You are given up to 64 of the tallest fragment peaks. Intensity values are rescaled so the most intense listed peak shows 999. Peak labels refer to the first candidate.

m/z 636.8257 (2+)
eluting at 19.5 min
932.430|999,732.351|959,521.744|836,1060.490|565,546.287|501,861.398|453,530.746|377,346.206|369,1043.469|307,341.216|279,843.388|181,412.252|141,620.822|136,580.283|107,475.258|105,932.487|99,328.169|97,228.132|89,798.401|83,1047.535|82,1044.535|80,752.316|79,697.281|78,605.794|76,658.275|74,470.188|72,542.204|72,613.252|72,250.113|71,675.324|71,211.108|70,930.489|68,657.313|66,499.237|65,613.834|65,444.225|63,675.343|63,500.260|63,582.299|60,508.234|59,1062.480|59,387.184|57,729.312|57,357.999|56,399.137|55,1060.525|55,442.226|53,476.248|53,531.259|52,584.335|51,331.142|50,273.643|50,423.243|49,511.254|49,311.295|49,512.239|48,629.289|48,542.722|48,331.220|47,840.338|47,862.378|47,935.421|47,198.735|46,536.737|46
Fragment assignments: y4 = 475.26, y5 +A = 546.29, y6 +E = 675.32, y7 +G = 732.35, y8 +E = 861.40, y9 +A = 932.43, y10 +Q = 1060.49, y10^2 = 530.75, y11^2 +V = 580.28, b3 +IVQ = 341.22, b4 +A = 412.25, b8 = 798.40, y6-18 = 657.31, y8-18 = 843.39, y10-17 = 1043.47, y10-18^2 = 521.74, internal VQ = 228.13
Call: IVQAEGEAE(cam)AAK (prob. 40%); else IVQAEGEAEAAK(cam) (prob. 20%); else another sequence or form (prob. 40%)
The fragments leave the site open.
Precursor neutral mass: 1271.637 Da

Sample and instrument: Taxon: Homo sapiens. Recorded for this sample: strain: FreeStyle 293-F; material: cells; treatment: biotinylated GCGR agonist; dose: 1 µM; time: 10 min. For digestion, trypsin was used.